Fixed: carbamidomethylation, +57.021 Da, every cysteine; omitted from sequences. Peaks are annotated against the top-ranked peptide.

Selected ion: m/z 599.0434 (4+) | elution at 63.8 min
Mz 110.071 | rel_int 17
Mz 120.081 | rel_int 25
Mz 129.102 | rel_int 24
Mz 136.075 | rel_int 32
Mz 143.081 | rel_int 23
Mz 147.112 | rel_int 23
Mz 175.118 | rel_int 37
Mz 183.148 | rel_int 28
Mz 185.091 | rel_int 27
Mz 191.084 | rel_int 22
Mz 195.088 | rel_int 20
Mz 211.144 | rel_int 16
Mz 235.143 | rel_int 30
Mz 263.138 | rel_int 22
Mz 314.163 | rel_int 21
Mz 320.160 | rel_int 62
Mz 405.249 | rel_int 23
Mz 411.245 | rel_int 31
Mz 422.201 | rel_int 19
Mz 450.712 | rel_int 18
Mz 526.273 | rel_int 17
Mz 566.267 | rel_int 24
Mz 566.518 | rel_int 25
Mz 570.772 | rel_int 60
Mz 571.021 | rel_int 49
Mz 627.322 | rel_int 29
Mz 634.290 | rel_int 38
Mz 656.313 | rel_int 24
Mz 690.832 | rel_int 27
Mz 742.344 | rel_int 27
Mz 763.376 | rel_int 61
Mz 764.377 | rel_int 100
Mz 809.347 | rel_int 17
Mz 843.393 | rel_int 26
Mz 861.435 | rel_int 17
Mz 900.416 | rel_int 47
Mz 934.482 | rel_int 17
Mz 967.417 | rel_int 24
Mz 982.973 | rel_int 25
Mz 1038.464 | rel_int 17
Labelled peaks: 175.118 y1 +R | 411.245 y3 +HV | 526.273 y4 +D | 627.322 y5 +T | 314.163 y5++ | 742.344 y6 +D | 843.393 y7 +T | 422.201 y7++ | 900.416 y8 +G | 450.712 y8++ | 861.435 y16++ | 982.973 y18++ +NE | 570.772 y21++++ +PSM | 211.144 b2 +LP | 690.832 b13++ | 183.148 a2 | 110.071 Imm-H | 571.021 y21++++ 13C
Ranking:
- LPSMNEARPPTADLGTDTDHVR (confidence 99%)
Molecular formula: C99H161N31O36S
Error: +0.2 ppm
Matched intensity: 43%
Backbone bonds with an ion: 12 of 21
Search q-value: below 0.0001
Protein match: AB hydrolase-1 domain-containing protein (Mp_3g14960, A0AAF6B0X9)
Residues: 40-61
Organism: Marchantia polymorpha
Order taken from the database: S3-M4, N5-E6, A7-D13, H20-V21

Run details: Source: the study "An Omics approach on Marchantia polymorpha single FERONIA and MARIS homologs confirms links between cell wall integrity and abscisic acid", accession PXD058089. Sample from Marchantia polymorpha. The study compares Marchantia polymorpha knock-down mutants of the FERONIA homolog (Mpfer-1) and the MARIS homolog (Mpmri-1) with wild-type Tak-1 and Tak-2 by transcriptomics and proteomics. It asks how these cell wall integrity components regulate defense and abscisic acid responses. Sample conditions: run type: fraction series; material: thallus with rhizoids; pooled conditions: Tak-1, Tak-2, Mpfer-1, Mpmri-1; extract: strong cation exchange fractionation; fraction: SCX fraction 8. Protein digestion was performed with trypsin. Spectra were acquired by HCD fragmentation; the instrument was Q Exactive Plus.